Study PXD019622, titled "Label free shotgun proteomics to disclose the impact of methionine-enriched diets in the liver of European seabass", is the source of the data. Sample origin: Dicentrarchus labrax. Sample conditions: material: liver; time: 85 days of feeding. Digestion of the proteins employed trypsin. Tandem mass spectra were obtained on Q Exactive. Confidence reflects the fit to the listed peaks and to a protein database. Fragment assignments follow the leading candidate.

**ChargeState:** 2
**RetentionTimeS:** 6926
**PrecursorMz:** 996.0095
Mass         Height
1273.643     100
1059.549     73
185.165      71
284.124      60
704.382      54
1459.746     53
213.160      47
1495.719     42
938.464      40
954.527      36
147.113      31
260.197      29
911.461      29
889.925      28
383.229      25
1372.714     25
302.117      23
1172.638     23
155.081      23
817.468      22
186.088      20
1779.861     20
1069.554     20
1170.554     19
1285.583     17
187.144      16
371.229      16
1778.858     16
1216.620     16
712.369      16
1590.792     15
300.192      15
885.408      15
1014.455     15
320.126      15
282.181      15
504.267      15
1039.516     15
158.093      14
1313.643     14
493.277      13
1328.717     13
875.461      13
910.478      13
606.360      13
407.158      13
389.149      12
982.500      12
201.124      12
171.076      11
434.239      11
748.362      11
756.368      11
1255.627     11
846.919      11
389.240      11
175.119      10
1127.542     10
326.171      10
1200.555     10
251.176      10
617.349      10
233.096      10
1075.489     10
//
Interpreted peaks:
mz,ion
147.113,y1
185.165,a2
201.124,internal-LS
213.160,b2
233.096,internal-TM
260.197,y2
282.181,b3-H2O
300.192,b3
302.117,internal-STM-H2O
320.126,internal-STM
371.229,y3-H2O
383.229,b4-H2O
389.240,y3
407.158,internal-STMS
504.267,y4
617.349,y5
704.382,y6
817.468,y7
954.527,y8
1069.554,y9
1216.620,y10
1255.627,y11-H2O
1273.643,y11
1372.714,y12
1459.746,y13
1590.792,y14
1778.858,y16
1779.861,y16 iso1
Peptide call: VLSTMSVGFDHLSLDELK (99%)
PTMs: none
Chemical formula: C88H143N21O29S
Calculated monoisotopic mass: 1990.0081 Da
Precursor error: -1.8 ppm
Matched intensity: 52%
Source protein: Glyoxylate reductase/hydroxypyruvate reductase (grhprb, A0A8C4IWT2)
Position in protein: 108-125
Order taken from the database: V1-L2